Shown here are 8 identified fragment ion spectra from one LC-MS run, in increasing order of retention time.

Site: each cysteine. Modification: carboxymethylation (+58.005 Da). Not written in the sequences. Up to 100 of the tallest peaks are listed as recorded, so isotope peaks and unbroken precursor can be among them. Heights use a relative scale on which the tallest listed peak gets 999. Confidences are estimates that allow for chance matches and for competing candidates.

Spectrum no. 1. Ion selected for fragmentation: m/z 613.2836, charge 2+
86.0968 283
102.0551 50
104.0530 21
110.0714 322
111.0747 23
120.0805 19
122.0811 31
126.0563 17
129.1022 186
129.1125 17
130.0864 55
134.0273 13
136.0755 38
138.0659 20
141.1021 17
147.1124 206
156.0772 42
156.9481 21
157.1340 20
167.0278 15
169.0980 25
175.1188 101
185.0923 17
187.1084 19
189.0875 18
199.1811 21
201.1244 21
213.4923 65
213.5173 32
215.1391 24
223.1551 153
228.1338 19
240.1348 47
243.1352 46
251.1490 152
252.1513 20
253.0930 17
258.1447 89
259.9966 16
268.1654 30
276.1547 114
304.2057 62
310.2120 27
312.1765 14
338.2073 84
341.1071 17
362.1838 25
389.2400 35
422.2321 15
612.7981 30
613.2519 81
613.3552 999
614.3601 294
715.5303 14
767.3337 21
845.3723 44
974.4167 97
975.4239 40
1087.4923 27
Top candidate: HLESWCVHR with an M+1 precursor [secure, 99%]
Backbone bonds with an ion: 5 of 8; Precursor neutral mass: 1224.553 Da (M+1 peak)
Peak labels:
y1: 175.1188
y2: 312.1765
y6: 845.3723
y7: 974.4167
y8: 1087.4923
b2: 251.1490
b3-18: 362.1838
a2: 223.1551
internal LE-28: 215.1391
internal LE: 243.1352
imm. L/I: 86.0968
imm. E: 102.0551
imm. H: 110.0714
imm. R: 129.1125
imm. H 13C: 111.0747
b2 13C: 252.1513
y7 13C: 975.4239

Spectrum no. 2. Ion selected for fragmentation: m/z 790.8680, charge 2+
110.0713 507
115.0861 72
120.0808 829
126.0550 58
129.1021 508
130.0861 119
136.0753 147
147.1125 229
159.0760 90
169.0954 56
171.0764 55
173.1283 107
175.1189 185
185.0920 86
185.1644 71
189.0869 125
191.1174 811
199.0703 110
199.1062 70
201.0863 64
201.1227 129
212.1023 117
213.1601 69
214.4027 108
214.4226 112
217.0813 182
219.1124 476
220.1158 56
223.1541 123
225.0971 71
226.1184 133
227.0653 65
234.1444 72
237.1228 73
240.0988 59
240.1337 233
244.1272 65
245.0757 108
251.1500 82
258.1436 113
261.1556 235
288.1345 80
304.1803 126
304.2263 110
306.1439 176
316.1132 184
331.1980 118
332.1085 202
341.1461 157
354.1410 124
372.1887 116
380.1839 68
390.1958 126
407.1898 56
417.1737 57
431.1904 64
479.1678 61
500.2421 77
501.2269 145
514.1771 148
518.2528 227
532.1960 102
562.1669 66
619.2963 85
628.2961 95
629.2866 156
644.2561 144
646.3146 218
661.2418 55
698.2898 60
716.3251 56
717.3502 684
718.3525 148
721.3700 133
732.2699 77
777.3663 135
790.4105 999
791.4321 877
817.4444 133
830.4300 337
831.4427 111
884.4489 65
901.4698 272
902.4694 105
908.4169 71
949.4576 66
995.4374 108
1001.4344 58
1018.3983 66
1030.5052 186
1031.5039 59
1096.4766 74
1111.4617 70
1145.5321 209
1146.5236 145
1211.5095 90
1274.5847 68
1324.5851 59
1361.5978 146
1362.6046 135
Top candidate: AFSEDEALAQQENK with an M+1 precursor [secure, 99%]
Backbone bonds with an ion: 12 of 13; Precursor neutral mass: 1579.721 Da (M+1 peak)
Peak labels:
y1: 147.1125
y2: 261.1556
y3: 390.1958
y4: 518.2528
y5: 646.3146
y6: 717.3502
y7: 830.4300
y8: 901.4698
y9: 1030.5052
y10: 1145.5321
y11: 1274.5847
y12: 1361.5978
b2: 219.1124
b3: 306.1439
y1-18: 129.1021
y1-17: 130.0861
y2-17: 244.1272
y3-18: 372.1887
y4-18: 500.2421
y4-17: 501.2269
y5-18: 628.2961
y5-17: 629.2866
y8-17: 884.4489
b3-18: 288.1345
b4-18: 417.1737
b5-18: 532.1960
b6-18: 661.2418
b7-18: 732.2699
a2: 191.1174
internal SE-28: 189.0869
internal SE-18: 199.0703
internal EA: 201.0863
internal SE: 217.0813
internal ED-18: 227.0653
internal ED: 245.0757
internal DEA: 316.1132
internal SED: 332.1085
imm. F: 120.0808
b2 13C: 220.1158
y6 13C: 718.3525
y8 13C: 902.4694
y9 13C: 1031.5039
y12 13C: 1362.6046

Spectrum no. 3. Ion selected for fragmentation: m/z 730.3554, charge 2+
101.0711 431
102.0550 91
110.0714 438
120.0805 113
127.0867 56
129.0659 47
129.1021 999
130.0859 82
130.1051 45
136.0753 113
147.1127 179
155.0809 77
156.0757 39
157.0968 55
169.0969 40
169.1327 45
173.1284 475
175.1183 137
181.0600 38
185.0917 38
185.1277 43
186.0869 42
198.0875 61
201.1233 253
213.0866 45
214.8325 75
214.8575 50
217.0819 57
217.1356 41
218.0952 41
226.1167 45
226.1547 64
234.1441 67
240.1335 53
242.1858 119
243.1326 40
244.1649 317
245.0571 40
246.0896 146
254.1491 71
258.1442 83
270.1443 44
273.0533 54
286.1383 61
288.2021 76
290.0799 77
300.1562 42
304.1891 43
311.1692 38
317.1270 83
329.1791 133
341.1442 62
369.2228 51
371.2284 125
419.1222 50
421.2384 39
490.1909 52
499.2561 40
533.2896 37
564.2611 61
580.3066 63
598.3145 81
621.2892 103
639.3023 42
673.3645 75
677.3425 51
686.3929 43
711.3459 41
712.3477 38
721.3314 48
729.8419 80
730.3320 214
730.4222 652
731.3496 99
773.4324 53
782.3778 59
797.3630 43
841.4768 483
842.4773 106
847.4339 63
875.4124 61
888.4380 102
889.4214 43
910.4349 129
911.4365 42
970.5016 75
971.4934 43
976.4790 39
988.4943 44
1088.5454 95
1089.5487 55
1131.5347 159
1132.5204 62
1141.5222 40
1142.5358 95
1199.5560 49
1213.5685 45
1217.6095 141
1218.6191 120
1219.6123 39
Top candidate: SLQCEPATNTLPK [secure, 99%]
Backbone bonds with an ion: 6 of 12; Precursor neutral mass: 1458.696 Da; Peptide ends: one end was not made by the enzyme
Peak labels:
y1: 147.1127
y2: 244.1649
y8: 841.4768
y8(2+): 421.2384
y9: 970.5016
y10: 1131.5347
b2: 201.1233
b3: 329.1791
b4: 490.1909
y1-18: 129.1021
y1-17: 130.0859
y2-18: 226.1547
y11-18(2+): 621.2892
b3-18: 311.1692
a2: 173.1284
internal PAT: 270.1443
internal QCE: 419.1222
internal PATNTL: 598.3145
imm. Q: 101.0711
imm. E: 102.0550
y1-18 13C: 130.1051
y8 13C: 842.4773

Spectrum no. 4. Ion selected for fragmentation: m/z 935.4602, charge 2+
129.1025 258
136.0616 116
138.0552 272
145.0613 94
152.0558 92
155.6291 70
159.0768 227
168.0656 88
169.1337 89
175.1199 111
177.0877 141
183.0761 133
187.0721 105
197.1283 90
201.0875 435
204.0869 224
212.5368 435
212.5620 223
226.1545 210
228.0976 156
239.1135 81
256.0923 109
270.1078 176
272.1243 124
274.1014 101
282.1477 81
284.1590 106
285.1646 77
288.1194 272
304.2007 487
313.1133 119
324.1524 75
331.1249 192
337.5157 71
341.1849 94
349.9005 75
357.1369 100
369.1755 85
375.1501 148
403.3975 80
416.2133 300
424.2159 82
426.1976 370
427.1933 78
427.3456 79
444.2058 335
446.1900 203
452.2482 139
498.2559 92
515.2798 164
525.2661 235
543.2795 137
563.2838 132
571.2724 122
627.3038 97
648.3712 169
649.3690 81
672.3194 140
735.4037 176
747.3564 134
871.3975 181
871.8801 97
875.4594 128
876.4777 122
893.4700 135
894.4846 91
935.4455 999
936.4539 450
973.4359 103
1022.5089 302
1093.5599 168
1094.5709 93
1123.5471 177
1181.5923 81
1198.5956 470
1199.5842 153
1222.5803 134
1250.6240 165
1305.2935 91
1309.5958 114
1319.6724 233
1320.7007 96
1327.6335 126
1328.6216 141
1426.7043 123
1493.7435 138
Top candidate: GSEGLVEPKPEPVSSAEAS [secure, 99%]
Backbone bonds with an ion: 11 of 18; Precursor neutral mass: 1868.906 Da; Peptide ends: one end was not made by the enzyme
Peak labels:
y2: 177.0877
y8: 747.3564
y10: 973.4359
y12: 1198.5956
y13: 1327.6335
y14: 1426.7043
b2: 145.0613
b3: 274.1014
b4: 331.1249
b5: 444.2058
b6: 543.2795
b7: 672.3194
b11: 1123.5471
b13: 1319.6724
b15: 1493.7435
y2-18: 159.0768
y3-18: 288.1194
y5-18: 446.1900
b3-18: 256.0923
b4-18: 313.1133
b5-18: 426.1976
b6-18: 525.2661
a5: 416.2133
a6: 515.2798
internal AEA: 272.1243
internal PVS: 284.1590
internal PEP: 324.1524
internal SSAE: 375.1501
internal EPKP: 452.2482
internal PVSSAE: 571.2724
internal PKPEPV: 648.3712
internal PKPEPV 13C: 649.3690

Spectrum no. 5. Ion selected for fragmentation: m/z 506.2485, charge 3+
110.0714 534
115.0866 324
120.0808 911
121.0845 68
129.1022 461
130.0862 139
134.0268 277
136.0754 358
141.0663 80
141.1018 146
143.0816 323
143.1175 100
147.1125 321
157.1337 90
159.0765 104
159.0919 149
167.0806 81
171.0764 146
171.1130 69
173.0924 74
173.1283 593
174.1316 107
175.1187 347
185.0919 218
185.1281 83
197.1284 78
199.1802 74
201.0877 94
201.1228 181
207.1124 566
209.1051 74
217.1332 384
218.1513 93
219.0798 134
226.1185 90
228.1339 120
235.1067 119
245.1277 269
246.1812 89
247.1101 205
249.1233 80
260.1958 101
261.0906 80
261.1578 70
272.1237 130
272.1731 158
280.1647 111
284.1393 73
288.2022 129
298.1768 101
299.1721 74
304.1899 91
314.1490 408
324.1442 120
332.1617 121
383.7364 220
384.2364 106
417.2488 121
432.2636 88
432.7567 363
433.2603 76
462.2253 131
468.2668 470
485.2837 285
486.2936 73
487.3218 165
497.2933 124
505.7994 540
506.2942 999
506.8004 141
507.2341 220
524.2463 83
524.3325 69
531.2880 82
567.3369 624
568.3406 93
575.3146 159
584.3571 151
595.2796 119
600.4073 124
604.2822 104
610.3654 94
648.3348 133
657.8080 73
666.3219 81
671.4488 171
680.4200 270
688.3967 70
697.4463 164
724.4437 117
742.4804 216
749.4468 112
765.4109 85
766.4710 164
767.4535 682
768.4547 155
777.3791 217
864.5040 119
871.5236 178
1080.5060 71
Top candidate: HTLDGAACLLNSNK with an M+2 precursor [probable, 90%]
Backbone bonds with an ion: 8 of 13; Precursor neutral mass: 1515.724 Da (M+2 peak)
Peak labels:
y1: 147.1125
y2: 261.1578
y4: 462.2253
y5: 575.3146
y6: 688.3967
b5: 524.2463
b6: 595.2796
b7: 666.3219
y1-18: 129.1022
y1-17: 130.0862
imm. H: 110.0714

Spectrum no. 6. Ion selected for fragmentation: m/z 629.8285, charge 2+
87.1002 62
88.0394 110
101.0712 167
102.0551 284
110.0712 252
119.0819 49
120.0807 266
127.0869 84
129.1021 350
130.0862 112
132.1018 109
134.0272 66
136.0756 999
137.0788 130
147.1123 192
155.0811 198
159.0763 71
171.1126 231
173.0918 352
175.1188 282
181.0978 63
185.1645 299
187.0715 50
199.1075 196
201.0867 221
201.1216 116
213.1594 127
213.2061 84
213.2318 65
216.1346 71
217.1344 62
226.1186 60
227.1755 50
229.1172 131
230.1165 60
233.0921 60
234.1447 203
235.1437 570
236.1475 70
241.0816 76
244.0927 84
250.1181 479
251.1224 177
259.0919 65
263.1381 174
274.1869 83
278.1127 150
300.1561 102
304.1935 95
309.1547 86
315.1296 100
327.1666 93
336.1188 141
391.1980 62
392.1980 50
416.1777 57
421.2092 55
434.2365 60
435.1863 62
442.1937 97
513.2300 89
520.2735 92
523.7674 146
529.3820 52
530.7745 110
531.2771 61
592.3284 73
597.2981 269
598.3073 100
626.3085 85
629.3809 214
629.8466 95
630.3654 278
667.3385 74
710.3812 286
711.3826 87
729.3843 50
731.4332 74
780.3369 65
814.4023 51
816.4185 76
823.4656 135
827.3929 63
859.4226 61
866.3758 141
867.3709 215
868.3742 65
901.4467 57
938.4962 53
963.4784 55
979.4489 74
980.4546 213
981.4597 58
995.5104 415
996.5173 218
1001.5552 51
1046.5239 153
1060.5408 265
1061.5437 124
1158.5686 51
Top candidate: VYGDIIYTSAR with an M+1 precursor [secure, 99%]
Backbone bonds with an ion: 8 of 10; Precursor neutral mass: 1257.642 Da (M+1 peak)
Peak labels:
y1: 175.1188
y4: 434.2365
y5: 597.2981
y6: 710.3812
y7: 823.4656
y8: 938.4962
y9: 995.5104
y10: 1158.5686
b2: 263.1381
b4: 435.1863
a2: 235.1437
internal YGD: 336.1188
imm. D: 88.0394
imm. Y: 136.0756
imm. Y 13C: 137.0788
a2 13C: 236.1475
y6 13C: 711.3826
y9 13C: 996.5173

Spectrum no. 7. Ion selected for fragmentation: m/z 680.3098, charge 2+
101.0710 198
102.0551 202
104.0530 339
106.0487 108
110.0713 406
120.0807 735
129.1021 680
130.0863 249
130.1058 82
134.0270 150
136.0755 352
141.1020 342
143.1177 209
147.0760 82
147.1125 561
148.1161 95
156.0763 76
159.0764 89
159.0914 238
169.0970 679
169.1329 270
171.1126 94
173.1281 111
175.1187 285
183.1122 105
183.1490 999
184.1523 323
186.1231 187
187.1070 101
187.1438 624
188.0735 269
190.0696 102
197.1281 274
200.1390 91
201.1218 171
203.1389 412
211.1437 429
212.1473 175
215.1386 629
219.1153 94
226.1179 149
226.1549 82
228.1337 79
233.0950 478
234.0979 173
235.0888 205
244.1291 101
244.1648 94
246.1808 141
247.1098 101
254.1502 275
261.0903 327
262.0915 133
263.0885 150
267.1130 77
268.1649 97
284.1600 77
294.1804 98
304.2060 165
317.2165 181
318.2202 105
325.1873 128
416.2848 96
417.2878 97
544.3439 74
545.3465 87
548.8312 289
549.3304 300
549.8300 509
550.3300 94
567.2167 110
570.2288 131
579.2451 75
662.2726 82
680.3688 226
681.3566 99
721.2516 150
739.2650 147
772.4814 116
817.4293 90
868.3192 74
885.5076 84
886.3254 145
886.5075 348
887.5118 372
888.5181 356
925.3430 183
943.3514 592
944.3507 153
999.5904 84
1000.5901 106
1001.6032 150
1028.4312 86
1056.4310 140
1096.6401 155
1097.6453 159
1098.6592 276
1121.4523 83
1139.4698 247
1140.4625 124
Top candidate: EANHDGDFGITLA [probable, 85%] or other [outside chance, 15%]
Backbone bonds with an ion: 6 of 12; Precursor neutral mass: 1358.605 Da; Peptide ends: one end was not made by the enzyme
Peak labels:
y2: 203.1389
b5: 567.2167
b7: 739.2650
b8: 886.3254
b9: 943.3514
b10: 1056.4310
b11(2+): 579.2451
b7-18: 721.2516
b8-18: 868.3192
b9-18: 925.3430
b11-18: 1139.4698
b11-18(2+): 570.2288
a1: 102.0551
imm. H: 110.0713
imm. F: 120.0807
b9 13C: 944.3507

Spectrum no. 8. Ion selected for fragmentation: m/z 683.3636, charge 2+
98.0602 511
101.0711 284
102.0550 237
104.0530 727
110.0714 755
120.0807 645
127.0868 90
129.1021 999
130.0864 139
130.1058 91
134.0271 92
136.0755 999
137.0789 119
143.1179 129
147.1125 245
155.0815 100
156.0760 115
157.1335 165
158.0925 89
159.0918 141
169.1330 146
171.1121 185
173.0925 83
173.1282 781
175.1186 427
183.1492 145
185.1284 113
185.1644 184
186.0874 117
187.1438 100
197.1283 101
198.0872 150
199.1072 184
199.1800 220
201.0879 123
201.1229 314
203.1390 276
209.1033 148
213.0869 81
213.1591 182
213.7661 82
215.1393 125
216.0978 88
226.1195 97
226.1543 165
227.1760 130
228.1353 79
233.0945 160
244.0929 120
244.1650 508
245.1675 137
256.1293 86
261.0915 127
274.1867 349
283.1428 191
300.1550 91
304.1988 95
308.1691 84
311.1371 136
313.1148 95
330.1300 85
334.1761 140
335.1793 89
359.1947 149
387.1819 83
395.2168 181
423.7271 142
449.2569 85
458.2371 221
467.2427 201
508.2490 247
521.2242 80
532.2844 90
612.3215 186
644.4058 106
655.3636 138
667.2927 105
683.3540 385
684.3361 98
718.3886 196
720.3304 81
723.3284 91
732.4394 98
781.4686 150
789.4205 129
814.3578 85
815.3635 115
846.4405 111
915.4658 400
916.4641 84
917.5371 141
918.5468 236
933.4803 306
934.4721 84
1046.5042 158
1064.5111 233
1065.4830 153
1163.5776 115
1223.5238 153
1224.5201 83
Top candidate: AHVEAPIAGSMVLA [secure, 99%]
Backbone bonds with an ion: 9 of 13; Precursor neutral mass: 1364.713 Da; Peptide ends: one end was not made by the enzyme
Peak labels:
y2: 203.1390
b2: 209.1033
b3: 308.1691
b5: 508.2490
b7: 718.3886
b8: 789.4205
b8(2+): 395.2168
b9: 846.4405
b9(2+): 423.7271
b10: 933.4803
b10(2+): 467.2427
b11: 1064.5111
b12: 1163.5776
y2-18: 185.1284
b10-18: 915.4658
b10-18(2+): 458.2371
b11-18: 1046.5042
internal AGS-18: 198.0872
internal AGS: 216.0978
internal VEA: 300.1550
imm. E: 102.0550
imm. M: 104.0530
imm. H: 110.0714
b10-18 13C: 916.4641

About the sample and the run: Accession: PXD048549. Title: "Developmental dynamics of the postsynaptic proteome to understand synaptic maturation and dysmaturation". The study covers Callithrix jacchus and Mus musculus. Postsynaptic density purified by differential and sucrose gradient centrifugation; reduction, carboxymethylation, desalting, trypsin digestion; nano-LC C18 250 min gradient on Q Exactive HF-X, positive mode, top-10 data-dependent acquisition, label-free quantification. Sample conditions: health: normal; time: adult; extract: postsynaptic density fraction. Protein cleavage by trypsin. Fragmentation: HCD; instrument: Q Exactive HF-X.